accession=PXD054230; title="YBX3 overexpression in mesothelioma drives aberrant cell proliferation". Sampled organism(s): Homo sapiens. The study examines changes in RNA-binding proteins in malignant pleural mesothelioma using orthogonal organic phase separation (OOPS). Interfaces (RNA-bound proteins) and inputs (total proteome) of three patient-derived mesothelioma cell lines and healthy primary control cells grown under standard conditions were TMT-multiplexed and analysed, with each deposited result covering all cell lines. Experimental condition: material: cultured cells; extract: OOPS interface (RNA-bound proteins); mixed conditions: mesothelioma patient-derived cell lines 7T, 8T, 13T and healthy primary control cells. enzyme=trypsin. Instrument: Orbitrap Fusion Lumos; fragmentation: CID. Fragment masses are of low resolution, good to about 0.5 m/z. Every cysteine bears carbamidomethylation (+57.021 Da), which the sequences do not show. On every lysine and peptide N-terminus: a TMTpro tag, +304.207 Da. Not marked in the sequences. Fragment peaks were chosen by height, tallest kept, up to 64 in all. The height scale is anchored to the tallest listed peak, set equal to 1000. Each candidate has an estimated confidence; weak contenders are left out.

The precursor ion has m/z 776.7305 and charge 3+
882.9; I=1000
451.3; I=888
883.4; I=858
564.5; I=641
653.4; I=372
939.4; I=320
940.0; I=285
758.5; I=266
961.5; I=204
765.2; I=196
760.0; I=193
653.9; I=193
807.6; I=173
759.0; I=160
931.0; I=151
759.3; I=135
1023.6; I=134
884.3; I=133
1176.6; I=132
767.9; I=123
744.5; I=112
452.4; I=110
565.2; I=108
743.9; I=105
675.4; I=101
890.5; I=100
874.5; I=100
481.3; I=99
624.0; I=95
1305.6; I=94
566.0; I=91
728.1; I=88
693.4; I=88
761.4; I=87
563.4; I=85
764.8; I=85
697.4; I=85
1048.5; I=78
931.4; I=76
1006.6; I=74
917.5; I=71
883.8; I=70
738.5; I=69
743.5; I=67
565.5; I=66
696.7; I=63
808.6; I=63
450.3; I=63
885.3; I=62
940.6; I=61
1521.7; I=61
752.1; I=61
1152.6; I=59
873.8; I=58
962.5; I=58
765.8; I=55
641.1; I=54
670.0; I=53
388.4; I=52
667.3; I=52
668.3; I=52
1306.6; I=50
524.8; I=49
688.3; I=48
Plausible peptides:
* QQAEEASQESENELK (confident, 99%)
Modified residues: only the fixed ones
Molecular formula: C84[13C]14H160N22[15N]4O38
Calculated monoisotopic mass: 2327.1738 Da
Error: -1.8 ppm
Intensity explained: 52%
Cleavages seen: 9 of 14
Protein match: Oxidized low-density lipoprotein receptor 1 (OLR1, P78380)
Taxon: Homo sapiens
Precursor neutral mass: 2327.170 Da
What each peak is:
451.3 → y1
452.4 → y1 isotope
481.3 → b6^2
524.8 → b7^2
564.5 → y2
641.1 → y8^2
653.4 → b9^2
675.4 → y9-H2O^2 or y3-H2O
693.4 → y3
743.5 → b4-H2O
761.4 → b4 or b11^2
807.6 → y4
808.6 → y4 isotope
882.9 → b13^2
890.5 → b5
939.4 → b14^2
961.5 → b6
962.5 → b6 isotope
1006.6 → y6-NH3
1023.6 → y6
1048.5 → b7
1152.6 → y7
1176.6 → b8
1305.6 → b9
1306.6 → b9 isotope
1521.7 → b11